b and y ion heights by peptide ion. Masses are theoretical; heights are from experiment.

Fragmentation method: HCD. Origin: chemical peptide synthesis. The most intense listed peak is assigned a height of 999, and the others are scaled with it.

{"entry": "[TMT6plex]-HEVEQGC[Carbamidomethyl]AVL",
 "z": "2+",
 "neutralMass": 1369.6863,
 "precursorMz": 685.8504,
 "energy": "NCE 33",
 "masses": [132.102,231.170,367.229,426.724,455.235,496.272,535.250,570.769,595.340,620.303,724.383,852.441,909.463,1069.493,1140.531,1239.599],
 "heights": [30,170,70,529,729,150,999,509,280,60,390,250,260,160,270,20],
 "assignment": ["y_1","y_2","b_1","b_5^2","b_6^2","b_2","b_7^2","b_8^2","b_3","b_9^2","b_4","b_5","b_6","b_7","b_8","b_9"]}

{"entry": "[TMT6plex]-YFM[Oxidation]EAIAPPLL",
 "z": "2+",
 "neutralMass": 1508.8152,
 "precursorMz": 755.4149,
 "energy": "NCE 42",
 "masses": [132.102,245.186,342.239,393.234,439.292,510.329,540.302,687.337,816.380,887.417,1000.501,1071.538],
 "heights": [10,160,509,290,999,10,310,130,400,460,120,60],
 "assignment": ["y_1","y_2","y_3","b_1","y_4","y_5","b_2","b_3","b_4","b_5","b_6","b_7"]}

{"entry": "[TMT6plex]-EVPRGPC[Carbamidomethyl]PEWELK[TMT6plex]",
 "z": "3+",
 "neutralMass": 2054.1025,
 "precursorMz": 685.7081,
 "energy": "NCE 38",
 "masses": [356.221,359.213,376.276,384.732,402.744,433.258,458.281,489.360,513.274,515.792,555.334,561.800,618.402,626.321,672.845,711.435,719.361,750.895,768.457,783.882,799.422,804.482,840.424,848.956,933.524,1030.577,1251.635,1287.661,1344.682,1566.757],
 "heights": [340,859,969,110,20,130,999,899,180,90,50,60,539,589,20,90,170,20,30,490,290,579,180,300,120,350,60,40,90,20],
 "assignment": ["b_4^2","b_1","y_1","b_5^2","y_4^2","b_6^2","b_2","y_2","b_7^2","y_6^2","b_3","b_8^2","y_3","b_9^2","y_9^2","b_4","b_10^2","y_10^2","b_5","b_11^2","y_11^2","y_4","b_12^2","y_12^2","y_5","y_6","b_9","y_8","y_9","b_11"]}

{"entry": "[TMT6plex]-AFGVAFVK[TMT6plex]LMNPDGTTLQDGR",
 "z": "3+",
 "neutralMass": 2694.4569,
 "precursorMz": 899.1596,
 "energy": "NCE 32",
 "masses": [175.119,232.140,301.207,347.167,448.276,475.226,505.297,530.257,588.310,604.366,639.902,675.403,689.358,696.444,761.965,790.405,818.986,822.471,847.427,867.513,887.970,921.540,925.026,937.504,953.537,1004.061,1011.038,1046.557,1054.584,1059.506,1096.091,1111.126,1124.601,1173.549,1175.156,1198.136,1232.669,1261.180,1278.797,1304.590,1391.881,1417.674,1636.965,1774.932],
 "heights": [110,999,340,60,160,30,190,20,50,250,579,300,50,430,380,30,739,240,999,90,120,150,569,70,50,80,80,110,80,539,30,50,120,250,30,160,220,100,40,220,30,180,30,50],
 "assignment": ["y_1","y_2","b_1","y_3","b_2","y_4","b_3","y_10^2","y_5","b_4","b_8^2","b_5","y_6","b_9^2","b_10^2","y_7","b_11^2","b_6","y_8","b_12^2","y_14^2","b_7","b_13^2","y_15^2","b_14^2","b_15^2","y_16^2","y_17^2","b_16^2","y_10","y_18^2","b_17^2","y_19^2","y_11","b_18^2","y_20^2","b_19^2","b_20^2","b_8","y_12","b_9","y_13","b_11","y_14"]}

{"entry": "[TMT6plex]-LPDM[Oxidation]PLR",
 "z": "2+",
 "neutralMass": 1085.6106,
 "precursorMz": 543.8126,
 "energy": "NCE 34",
 "masses": [175.119,288.203,343.254,385.256,532.291,555.334,702.369,744.371,799.422],
 "heights": [599,186,706,160,160,999,146,107,93],
 "assignment": ["y_1","y_2","b_1","y_3","y_4","b_3","b_4","y_6","b_5"]}

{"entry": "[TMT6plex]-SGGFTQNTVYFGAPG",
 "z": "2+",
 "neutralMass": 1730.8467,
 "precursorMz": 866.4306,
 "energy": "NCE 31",
 "masses": [173.092,244.129,301.151,317.202,431.245,448.219,578.314,679.361,807.420,921.463,1022.510,1121.579,1284.642,1431.711,1488.732,1559.769],
 "heights": [999,60,10,10,20,20,80,100,150,90,210,370,160,50,100,120],
 "assignment": ["y_2","y_3","y_4","b_1","b_3","y_5","b_4","b_5","b_6","b_7","b_8","b_9","b_10","b_11","b_12","b_13"]}

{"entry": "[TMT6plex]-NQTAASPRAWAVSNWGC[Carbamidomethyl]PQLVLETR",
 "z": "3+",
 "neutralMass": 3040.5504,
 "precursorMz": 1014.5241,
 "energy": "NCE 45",
 "masses": [175.119,276.167,344.213,405.209,472.272,518.293,528.293,573.319,617.362,644.357,692.370,715.394,730.446,741.904,785.420,802.426,842.442,858.504,899.478,935.482,955.557,963.992,1044.008,1115.588,1172.609,1358.688,1559.763,1658.832],
 "heights": [889,999,619,120,430,160,170,420,150,629,130,719,180,130,210,799,509,90,120,130,480,260,100,90,350,120,120,80],
 "assignment": ["y_1","y_2","b_1","y_3","b_2","y_4","b_8^2","b_3","y_5","b_4","b_11^2","b_5","y_6","b_12^2","b_13^2","b_6","b_14^2","y_7","b_7","b_15^2","y_8","b_16^2","b_17^2","y_9","y_10","y_11","y_13","y_14"]}

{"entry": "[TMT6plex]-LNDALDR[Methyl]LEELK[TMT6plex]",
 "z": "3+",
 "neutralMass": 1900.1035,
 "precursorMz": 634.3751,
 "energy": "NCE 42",
 "masses": [343.254,376.276,457.297,489.360,515.827,521.298,572.324,573.340,577.840,618.402,629.882,642.361,643.361,665.401,706.883,722.914,747.445,756.445,763.425,779.936,860.529,871.472],
 "heights": [290,589,150,460,559,90,999,240,30,410,30,130,440,599,120,50,340,210,50,150,260,410],
 "assignment": ["b_1","y_1","b_2","y_2","y_6^2","b_7^2","b_3","y_7^2","b_8^2","y_3","y_8^2","b_9^2","b_4","y_9^2","b_10^2","y_10^2","y_4","b_5","b_11^2","y_11^2","y_5","b_6"]}

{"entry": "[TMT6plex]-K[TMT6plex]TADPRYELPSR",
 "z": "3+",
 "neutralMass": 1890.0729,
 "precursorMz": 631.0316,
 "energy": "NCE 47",
 "masses": [175.119,262.151,359.204,437.774,460.751,472.288,509.277,587.428,601.330,688.476,759.513,764.394,874.540],
 "heights": [999,50,250,130,50,360,689,220,150,100,100,340,370],
 "assignment": ["y_1","y_2","y_3","b_4^2","y_7^2","y_4","y_8^2","b_1","y_5","b_2","b_3","y_6","b_4"]}

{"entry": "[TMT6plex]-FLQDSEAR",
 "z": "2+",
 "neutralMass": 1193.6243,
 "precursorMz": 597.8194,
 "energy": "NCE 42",
 "masses": [175.119,246.156,375.199,377.239,462.231,490.323,577.258,618.381,705.316,733.408,818.400,820.440,949.483],
 "heights": [679,999,40,490,639,290,50,130,50,360,100,110,80],
 "assignment": ["y_1","y_2","y_3","b_1","y_4","b_2","y_5","b_3","y_6","b_4","y_7","b_5","b_6"]}

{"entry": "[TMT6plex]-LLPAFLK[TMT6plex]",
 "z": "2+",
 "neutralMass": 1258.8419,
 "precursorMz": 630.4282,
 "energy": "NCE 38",
 "masses": [343.254,376.276,402.763,456.338,459.305,489.360,553.391,624.428,636.428,707.465,771.497,804.518,884.581,917.602],
 "heights": [999,360,50,889,20,180,30,100,180,80,130,839,80,170],
 "assignment": ["b_1","y_1","y_5^2","b_2","y_6^2","y_2","b_3","b_4","y_3","y_4","b_5","y_5","b_6","y_6"]}

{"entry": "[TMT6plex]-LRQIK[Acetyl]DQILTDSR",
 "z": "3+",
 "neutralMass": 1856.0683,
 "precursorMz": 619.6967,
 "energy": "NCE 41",
 "masses": [175.119,250.181,262.151,314.211,343.254,370.753,377.178,455.805,478.226,499.355,513.319,577.348,591.310,633.890,690.432,704.394,740.498,798.470,832.452,947.479,1025.630,1117.585,1153.689],
 "heights": [120,30,999,40,30,10,20,40,50,40,460,290,120,70,20,40,100,20,70,30,70,20,30],
 "assignment": ["y_1","b_2^2","y_2","b_3^2","b_1","b_4^2","y_3","b_5^2","y_4","b_2","b_6^2","b_7^2","y_5","b_8^2","b_9^2","y_6","b_4","b_11^2","y_7","y_8","b_6","y_9","b_7"]}

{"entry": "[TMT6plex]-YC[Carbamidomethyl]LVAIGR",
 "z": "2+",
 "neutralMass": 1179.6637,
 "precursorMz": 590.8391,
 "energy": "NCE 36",
 "masses": [175.119,232.140,345.224,393.234,416.262,515.330,553.264,628.414,666.348,765.417,788.445,836.454,949.538,1006.559],
 "heights": [410,80,60,160,100,120,340,150,569,679,490,999,230,190],
 "assignment": ["y_1","y_2","y_3","b_1","y_4","y_5","b_2","y_6","b_3","b_4","y_7","b_5","b_6","b_7"]}

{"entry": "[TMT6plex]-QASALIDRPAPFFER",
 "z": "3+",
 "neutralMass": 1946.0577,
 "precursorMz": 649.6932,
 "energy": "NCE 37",
 "masses": [120.081,175.119,304.162,348.179,358.229,429.266,432.224,451.230,510.275,516.298,542.819,587.335,626.864,695.351,700.419,716.391,748.925,759.907,766.388,795.425,813.503,822.459,863.441,886.980,928.530,1019.542],
 "heights": [230,960,38,77,307,154,38,38,768,192,384,615,307,307,653,38,346,77,115,192,154,192,999,269,346,38],
 "assignment": ["imm(F)","y_1","y_2","y_5^2","b_1","b_2","y_7^2","y_3","y_8^2","b_3","b_8^2","b_4","b_10^2","y_5","b_5","y_12^2","b_12^2","y_13^2","y_6","y_14^2","b_6","b_13^2","y_7","b_14^2","b_7","y_8"]}